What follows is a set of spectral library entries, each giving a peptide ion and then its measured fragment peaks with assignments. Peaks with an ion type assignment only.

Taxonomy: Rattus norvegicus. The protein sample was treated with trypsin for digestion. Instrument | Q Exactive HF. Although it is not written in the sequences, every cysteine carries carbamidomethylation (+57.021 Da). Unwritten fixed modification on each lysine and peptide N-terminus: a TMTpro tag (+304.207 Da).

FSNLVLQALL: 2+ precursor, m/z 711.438
120.081 48 imm(F)
245.186 5 y2
305.214 16 intact tag
313.187 9 internal-LQA
424.288 6 a1
452.283 18 b1
521.307 3 b2-H2O
539.315 18 b2
653.358 62 b3
738.447 10 a4
766.442 100 b4
837.517 5 a5
848.485 3 b5-NH3
865.510 89 b5
978.594 21 b6
1106.654 3 b7
Posterior probability: 0.99

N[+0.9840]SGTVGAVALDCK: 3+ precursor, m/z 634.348
228.134 4 internal-VGA
305.214 17 intact tag
420.241 16 b1
451.320 38 y1
507.273 2 b2
564.294 5 b3
611.350 47 y2
637.347 3 a4
647.332 24 b4-H2O
665.343 45 b4
708.365 4 y3-H2O
726.378 58 y3
746.400 23 b5-H2O
764.411 22 b5
793.440 3 a6
803.421 14 b6-H2O
821.432 45 b6
839.461 23 y4
864.474 13 a7
874.458 11 b7-H2O
892.469 100 b7
910.498 19 y5
963.546 3 a8
991.539 12 b8
1009.570 2 y6
1062.578 7 b9
Posterior probability: 0.99